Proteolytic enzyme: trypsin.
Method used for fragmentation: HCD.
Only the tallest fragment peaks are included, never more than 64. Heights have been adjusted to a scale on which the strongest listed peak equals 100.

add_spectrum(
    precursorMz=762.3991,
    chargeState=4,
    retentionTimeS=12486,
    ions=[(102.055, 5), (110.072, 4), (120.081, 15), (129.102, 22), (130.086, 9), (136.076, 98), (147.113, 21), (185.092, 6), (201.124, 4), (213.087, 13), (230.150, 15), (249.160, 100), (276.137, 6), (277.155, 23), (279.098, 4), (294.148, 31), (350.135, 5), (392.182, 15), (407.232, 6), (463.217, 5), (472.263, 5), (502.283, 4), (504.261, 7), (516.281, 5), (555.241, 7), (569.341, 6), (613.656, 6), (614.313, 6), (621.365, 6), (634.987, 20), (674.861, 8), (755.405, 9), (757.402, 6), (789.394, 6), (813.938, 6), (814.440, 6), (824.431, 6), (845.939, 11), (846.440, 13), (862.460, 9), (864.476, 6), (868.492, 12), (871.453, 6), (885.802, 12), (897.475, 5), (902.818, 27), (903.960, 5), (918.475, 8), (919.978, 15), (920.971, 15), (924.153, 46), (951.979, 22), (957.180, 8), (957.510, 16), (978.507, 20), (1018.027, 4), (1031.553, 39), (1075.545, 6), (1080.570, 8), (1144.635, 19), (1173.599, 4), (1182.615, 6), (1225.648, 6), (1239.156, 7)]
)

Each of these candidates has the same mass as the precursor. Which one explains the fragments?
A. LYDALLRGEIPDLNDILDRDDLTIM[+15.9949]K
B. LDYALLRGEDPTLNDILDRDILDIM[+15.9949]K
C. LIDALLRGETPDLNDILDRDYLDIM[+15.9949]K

Best fit: A

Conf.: 99%
Fragment assignments:
y1 147.113
y2 294.148
y3 407.232
y5 621.365
y8++ 504.261
y11++ 674.861
y13++ 789.394
y14++ 845.939
y16++ 951.979
y16+++ 634.987
y21+++ 824.431
y23+++ 885.802
y24+++ 924.153
y25+++ 978.507
b2 277.155
b3 392.182
b4 463.217
b9 1031.553
b9++ 516.281
b10 1144.635
b24+++ 918.475
y1-H2O 129.102
y1-NH3 130.086
y2-CH4SO 230.150
y2-H2O 276.137
y8-CH4SO++ 472.263
y13-CH4SO++ 757.402
y14-CH4SO++ 813.938
y16-CH4SO++ 919.978
b16-H2O++ 897.475
a2 249.160
int(PD-CO) 185.092
int(PD) 213.087
int(YD) 279.098
int(YDA) 350.135
int(PDLND) 555.241
imm(E) 102.055
imm(Y) 136.076
y14-CH4SO++ M+1 814.440
y14++ M+1 846.440